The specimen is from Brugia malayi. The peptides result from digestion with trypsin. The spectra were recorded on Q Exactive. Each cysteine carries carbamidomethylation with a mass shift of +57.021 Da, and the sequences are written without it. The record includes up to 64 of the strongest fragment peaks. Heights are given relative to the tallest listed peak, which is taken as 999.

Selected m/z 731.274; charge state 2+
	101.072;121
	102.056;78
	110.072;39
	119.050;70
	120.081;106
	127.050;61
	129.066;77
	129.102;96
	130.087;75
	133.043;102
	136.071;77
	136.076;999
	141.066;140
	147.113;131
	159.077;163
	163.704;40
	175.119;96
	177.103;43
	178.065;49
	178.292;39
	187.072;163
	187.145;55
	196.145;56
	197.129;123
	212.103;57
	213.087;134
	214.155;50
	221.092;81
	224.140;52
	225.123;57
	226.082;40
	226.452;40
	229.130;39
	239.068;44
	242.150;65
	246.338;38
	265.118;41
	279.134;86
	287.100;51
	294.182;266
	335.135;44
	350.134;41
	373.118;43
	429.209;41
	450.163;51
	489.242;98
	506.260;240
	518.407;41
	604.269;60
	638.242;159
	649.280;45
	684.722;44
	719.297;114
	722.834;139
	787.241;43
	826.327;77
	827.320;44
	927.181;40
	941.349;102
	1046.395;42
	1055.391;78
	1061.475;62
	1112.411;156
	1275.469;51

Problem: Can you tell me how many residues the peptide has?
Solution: Length: 12 residues.

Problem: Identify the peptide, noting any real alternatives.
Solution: GEYGNDCCPDFK (99%)

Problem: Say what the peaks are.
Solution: 147.113: y1, 294.182: y2, 506.260: y4, 826.327: y6, 941.349: y7, 1055.391: y8, 1112.411: y9, 1275.469: y10, 638.242: y10++, 187.072: b2, 350.134: b3, 129.102: y1-H2O, 130.087: y1-NH3, 159.077: a2, 213.087: internal-PD, 221.092: internal-YG, 287.100: internal-GND, 335.135: internal-YGN, 373.118: internal-CPD, 450.163: internal-YGND, 102.056: immonium E, 120.081: immonium F, 133.043: immonium C(cam), 136.076: immonium Y

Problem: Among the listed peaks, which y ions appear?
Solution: y1, y2, y4, y6, y7, y8, y9 and y10.